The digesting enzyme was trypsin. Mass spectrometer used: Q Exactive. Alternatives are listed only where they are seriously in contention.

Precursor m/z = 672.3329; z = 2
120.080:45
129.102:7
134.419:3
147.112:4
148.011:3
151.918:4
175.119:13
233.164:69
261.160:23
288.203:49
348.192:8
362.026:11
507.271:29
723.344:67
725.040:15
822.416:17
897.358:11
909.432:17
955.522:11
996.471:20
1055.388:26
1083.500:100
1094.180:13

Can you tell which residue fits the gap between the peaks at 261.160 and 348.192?
Difference 87.032, in line with serine (S) (residue mass 87.032).

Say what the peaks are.
120.08: immonium F | 175.12: y1 | 233.16: a2 | 261.16: b2 | 348.19: b3 | 507.27: y4 | 723.34: y6 | 822.42: y7 | 909.43: y8 | 996.47: y9 | 1083.50: y10

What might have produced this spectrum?
* LFSSSVSEGFQR | secure

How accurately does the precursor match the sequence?
The m/z should be 672.3331 in theory, so the error is -0.4 ppm.